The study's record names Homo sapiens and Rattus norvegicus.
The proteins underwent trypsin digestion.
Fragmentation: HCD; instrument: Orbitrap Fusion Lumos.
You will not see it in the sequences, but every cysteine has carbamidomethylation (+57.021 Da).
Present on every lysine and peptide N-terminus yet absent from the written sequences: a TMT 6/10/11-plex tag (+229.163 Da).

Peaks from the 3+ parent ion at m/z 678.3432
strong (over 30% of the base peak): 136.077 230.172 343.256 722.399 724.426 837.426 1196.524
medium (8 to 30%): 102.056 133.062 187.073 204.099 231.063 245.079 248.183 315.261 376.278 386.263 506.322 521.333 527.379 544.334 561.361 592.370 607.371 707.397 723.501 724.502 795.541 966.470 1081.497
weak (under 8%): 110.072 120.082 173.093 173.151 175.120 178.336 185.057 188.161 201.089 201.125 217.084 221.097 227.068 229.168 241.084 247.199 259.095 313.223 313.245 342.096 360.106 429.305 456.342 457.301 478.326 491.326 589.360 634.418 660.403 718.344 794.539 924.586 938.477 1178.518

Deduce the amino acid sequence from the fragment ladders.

The precursor ion (m/z 678.3432, charge 3+) has a neutral mass of 2032.008 Da.

The y series is read from the C-terminus and starts from water plus a proton (19.018):
y1 133.062: +114.044 = N
y2 204.099: +71.037 = A
y3 561.361: +357.262 = K(+229.16)
y4 724.426: +163.065 = Y
Intact peptide (MH+) less the final y ion: 1308.59 = an unresolved gap

b series, N-terminal residue first, counted from a proton (1.007):
b1 343.256: +342.249 = L/I with the terminal +229.16
b2 506.322: +163.066 = Y
b3 607.371: +101.049 = T
b4 722.399: +115.028 = D
b5 837.426: +115.027 = D
b6 966.470: +129.044 = E
b7 1081.497: +115.027 = D
b8 1196.524: +115.027 = D

Across the two ladders, b 1196.524 to the complement of y 724.426: 113.07 = L/I

The matching peptide is LYTDDEDDIYKAN; 2032.004 Da is its calculated mass. The mass differences alone cannot distinguish L from I.

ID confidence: confident
Marked peaks: Imm-E (102.056), y1 (133.062), Imm-Y (136.077), y2-NH3 (187.073), y2 (204.099), internal TD (217.084), internal DE-H2O (227.068), whole tag (230.172), internal DD (231.063), internal DE (245.079), a1 (315.261), internal DDE-H2O (342.096), b1 (343.256), internal DDE (360.106), internal KA (429.305), a2 (478.326), b2 (506.322), internal YK (521.333), y3-NH3 (544.334), y3 (561.361), b3-H2O (589.360), internal YKA (592.370), b3 (607.371), internal IYK (634.418), y4-NH3 (707.397), b4 (722.399), y4 (724.426), b5 (837.426), a6 (938.477), b6 (966.470), b7 (1081.497), b8-H2O (1178.518), b8 (1196.524)